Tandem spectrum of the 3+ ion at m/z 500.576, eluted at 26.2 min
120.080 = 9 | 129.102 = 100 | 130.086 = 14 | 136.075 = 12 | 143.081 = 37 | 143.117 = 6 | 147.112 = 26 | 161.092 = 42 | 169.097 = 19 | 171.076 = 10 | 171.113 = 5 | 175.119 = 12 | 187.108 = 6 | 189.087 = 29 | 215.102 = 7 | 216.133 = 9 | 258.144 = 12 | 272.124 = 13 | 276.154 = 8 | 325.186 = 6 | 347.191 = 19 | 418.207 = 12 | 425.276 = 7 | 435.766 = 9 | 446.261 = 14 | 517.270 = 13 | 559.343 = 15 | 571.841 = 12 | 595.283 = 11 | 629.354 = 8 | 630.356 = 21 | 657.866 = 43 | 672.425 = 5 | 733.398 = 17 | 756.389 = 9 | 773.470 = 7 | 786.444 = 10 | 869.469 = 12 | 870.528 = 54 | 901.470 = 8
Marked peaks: 120.080 -> immonium F, 136.075 -> immonium Y, 175.119 -> y1, 595.283 -> y5
Plausible peptides: {"QQVEEYKDFASR": "toss-up"}
Measured neutral mass: 1498.706 Da
Looks chimeric with: VDGVIVGADR (2+, m/z 500.77): 215.102 -> b2, 272.124 -> b3, 418.207 -> y4, 517.270 -> y5, 630.356 -> y6, 786.444 -> y8, 901.470 -> y9

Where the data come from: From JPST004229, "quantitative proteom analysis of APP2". The sample material stems from Arabidopsis thaliana. Protein cleavage by trypsin. MS2 spectra: HCD, acquired on Orbitrap Exploris 480.